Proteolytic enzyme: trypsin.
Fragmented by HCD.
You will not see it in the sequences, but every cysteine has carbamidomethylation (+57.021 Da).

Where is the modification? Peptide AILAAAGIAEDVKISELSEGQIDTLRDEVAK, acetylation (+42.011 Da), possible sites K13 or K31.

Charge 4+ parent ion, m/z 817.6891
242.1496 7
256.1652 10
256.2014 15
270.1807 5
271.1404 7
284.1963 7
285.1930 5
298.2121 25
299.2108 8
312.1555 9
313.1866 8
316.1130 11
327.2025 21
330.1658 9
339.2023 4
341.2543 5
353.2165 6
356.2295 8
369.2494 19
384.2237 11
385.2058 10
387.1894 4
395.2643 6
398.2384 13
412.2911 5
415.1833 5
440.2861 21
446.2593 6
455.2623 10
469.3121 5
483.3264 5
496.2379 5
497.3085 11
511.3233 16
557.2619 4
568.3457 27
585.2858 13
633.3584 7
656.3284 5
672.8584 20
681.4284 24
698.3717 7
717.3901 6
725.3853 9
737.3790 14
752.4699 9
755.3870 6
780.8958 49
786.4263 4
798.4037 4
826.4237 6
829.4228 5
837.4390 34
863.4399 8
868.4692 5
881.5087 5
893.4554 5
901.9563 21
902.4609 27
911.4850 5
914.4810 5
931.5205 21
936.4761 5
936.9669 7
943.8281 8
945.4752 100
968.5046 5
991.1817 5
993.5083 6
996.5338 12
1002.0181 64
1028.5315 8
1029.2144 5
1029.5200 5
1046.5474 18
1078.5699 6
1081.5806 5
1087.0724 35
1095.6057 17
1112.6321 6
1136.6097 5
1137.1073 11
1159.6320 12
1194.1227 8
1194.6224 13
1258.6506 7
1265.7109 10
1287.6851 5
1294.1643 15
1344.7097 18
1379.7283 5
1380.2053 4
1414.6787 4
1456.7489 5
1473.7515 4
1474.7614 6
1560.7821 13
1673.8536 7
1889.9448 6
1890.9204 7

ion(s): y14 2+ at 780.8958, y17 2+ at 945.4752 and y18 2+ at 1002.0181 | fits: K13 | does not fit: K31. Position of the modification: K13. Written out: AILAAAGIAEDVK(+42.01)ISELSEGQIDTLRDEVAK.

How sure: 0.90
Fragment ions:
* 945.4752 = y17 2+
* 1002.0181 = y18 2+
* 780.8958 = y14 2+
* 1087.0724 = y19 2+
* 837.4390 = y15 2+
* 568.3457 = b7
* 902.4609 = y16 2+ 13C
* 298.2121 = b3
* 681.4284 = b8
* 440.2861 = b5
* 931.5205 = y8
* 327.2025 = internal LAAA
* 901.9563 = y16 2+
* 672.8584 = y12 2+
* 369.2494 = b4
* 1046.5474 = y9
* 1344.7097 = y12
* 1095.6057 = b12
* 511.3233 = b6
* 1294.1643 = y23 2+
* 256.2014 = internal K(+42.01)I-CO
* 737.3790 = y13 2+
* 1194.6224 = y21 2+ 13C
* 1560.7821 = y14
* 1159.6320 = y10
* 996.5338 = b11
* 1137.1073 = y20 2+ 13C
* 316.1130 = internal AED
* 1265.7109 = b13
* 256.1652 = internal LAA
* 385.2058 = internal DVK(+42.01)
* 312.1555 = internal ISE-H2O
* 330.1658 = internal ISE
* 752.4699 = b9
* 1028.5315 = y29 3+
* 1194.1227 = y21 2+
* 313.1866 = internal AAGI
* 271.1404 = internal AAAG
* 242.1496 = internal QI
* 633.3584 = b13 2+
* 1258.6506 = y22 2+
* 936.9669 = y17-NH3 2+
* 284.1963 = internal K(+42.01)I
* 993.5083 = y18-NH3 2+
* 1474.7614 = y13 13C
* 717.3901 = y6
* 1889.9448 = y17
* 446.2593 = y4
* 270.1807 = internal VK(+42.01)
* 1136.6097 = y20 2+
* 412.2911 = a5
* 415.1833 = internal AEDV
* 483.3264 = a6
* 341.2543 = a4
* 1029.5200 = y9-NH3
* 1287.6851 = y11
* 936.4761 = y17-H2O 2+
* 881.5087 = b10
* 1473.7515 = y13
* 387.1894 = internal LSEG